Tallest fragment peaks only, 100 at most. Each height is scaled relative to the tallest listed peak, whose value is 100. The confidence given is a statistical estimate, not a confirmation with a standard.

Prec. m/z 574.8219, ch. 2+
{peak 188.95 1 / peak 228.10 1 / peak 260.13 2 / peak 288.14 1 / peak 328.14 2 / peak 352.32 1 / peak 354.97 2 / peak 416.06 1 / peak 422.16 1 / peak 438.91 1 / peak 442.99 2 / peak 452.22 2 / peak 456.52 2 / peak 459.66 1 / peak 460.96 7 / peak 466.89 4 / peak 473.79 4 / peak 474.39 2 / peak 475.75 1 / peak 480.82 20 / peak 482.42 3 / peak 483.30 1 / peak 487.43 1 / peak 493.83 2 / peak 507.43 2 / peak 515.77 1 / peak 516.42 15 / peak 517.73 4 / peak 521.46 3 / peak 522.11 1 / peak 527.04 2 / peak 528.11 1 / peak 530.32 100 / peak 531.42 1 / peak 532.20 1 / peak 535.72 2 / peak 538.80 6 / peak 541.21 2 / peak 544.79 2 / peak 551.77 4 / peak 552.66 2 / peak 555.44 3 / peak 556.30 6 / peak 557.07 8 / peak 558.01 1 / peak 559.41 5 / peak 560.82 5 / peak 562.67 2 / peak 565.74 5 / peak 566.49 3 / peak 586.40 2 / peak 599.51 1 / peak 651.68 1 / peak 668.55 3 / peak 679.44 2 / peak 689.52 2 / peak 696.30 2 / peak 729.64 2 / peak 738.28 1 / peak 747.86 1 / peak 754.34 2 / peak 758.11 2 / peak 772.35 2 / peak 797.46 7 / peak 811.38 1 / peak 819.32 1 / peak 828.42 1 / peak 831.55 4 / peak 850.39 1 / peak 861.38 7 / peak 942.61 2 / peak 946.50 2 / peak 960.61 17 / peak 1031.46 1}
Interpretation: ALRDIVEYVA
Confidence in the match: 0.98
Modifications: none; Error: +4.8 ppm; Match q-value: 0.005; Source protein: Nucleoside hydrolase, putative (Tb07.26A24.720, Q57X73); Position in protein: 348-357; Species: Trypanosoma brucei; Order not shown by the fragments: A1-D4, I5-V6, V9-A10
Fragment assignments:
ion	m/z
b4	456.52
b8++	480.82
b9++ or y9-H2O++	530.32
b6	668.55
b7	797.46
b8	960.61

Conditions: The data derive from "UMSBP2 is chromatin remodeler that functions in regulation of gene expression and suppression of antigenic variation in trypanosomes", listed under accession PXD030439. The sample under study is from Trypanosoma brucei. Sample details: material: cell lysate; treatment: affinity pull-down with TbUMSBP2 bait; extract: high-salt eluate, SDS-PAGE gel band, tryptic digest. Proteins were digested with trypsin. Instrument and fragmentation method: LTQ Orbitrap, CID. Fragment m/z values are accurate only to about 0.5.